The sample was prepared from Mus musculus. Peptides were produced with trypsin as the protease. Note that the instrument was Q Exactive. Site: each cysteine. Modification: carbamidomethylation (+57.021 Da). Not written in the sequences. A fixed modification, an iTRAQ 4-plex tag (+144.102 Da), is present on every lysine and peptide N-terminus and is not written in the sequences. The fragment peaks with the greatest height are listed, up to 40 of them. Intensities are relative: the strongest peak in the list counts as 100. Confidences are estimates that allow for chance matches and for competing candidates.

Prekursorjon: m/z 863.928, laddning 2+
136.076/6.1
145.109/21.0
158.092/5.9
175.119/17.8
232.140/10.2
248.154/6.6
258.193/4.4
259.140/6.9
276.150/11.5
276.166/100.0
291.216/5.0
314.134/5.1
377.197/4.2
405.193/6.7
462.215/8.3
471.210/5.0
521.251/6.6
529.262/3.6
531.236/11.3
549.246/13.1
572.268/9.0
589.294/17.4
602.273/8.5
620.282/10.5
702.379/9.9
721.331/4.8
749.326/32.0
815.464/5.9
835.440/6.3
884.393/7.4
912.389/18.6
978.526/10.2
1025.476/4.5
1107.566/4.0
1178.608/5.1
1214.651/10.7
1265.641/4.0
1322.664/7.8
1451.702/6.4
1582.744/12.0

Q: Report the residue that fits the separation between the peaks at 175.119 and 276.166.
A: That is a gap of 101.047, so it matches threonine (T) (residue mass 101.048).

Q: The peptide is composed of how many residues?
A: Residues: 14.

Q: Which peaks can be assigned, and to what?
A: 175.119 is y1 +R | 276.166 is y2 +T | 589.294 is y5 +PTD | 702.379 is y6 +L | 815.464 is y7 +I | 978.526 is y8 +Y | 1107.566 is y9 +E | 1178.608 is y10 +A | 1265.641 is y11 +S | 1322.664 is y12 +G | 276.150 is b1 +M | 405.193 is b2 +E | 462.215 is b3 +G | 549.246 is b4 +S | 620.282 is b5 +A | 749.326 is b6 +E | 912.389 is b7 +Y | 1025.476 is b8 +I | 158.092 is y1-NH3 | 259.140 is y2-NH3 | 572.268 is y5-NH3 | 531.236 is b4-H2O | 602.273 is b5-H2O | 248.154 is a1 | 377.197 is a2 | 521.251 is a4 | 721.331 is a6 | 884.393 is a7 | 314.134 is int PTD | 136.076 is imm Y | 145.109 is tag ion

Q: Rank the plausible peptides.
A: MEGSAEYILPTDTR (confidence 99%)

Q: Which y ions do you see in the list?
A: y1, y2, y5, y6, y7, y8, y9, y10, y11 and y12.

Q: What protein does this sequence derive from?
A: MORN repeat-containing protein 5 (Morn5, Q9DAI9), residues 17 to 30.

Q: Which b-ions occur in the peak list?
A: b1, b2, b3, b4, b5, b6, b7 and b8.

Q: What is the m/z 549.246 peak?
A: That's b4 at m/z 549.246, in other words the first 4 residues (MEGS), charge 1+.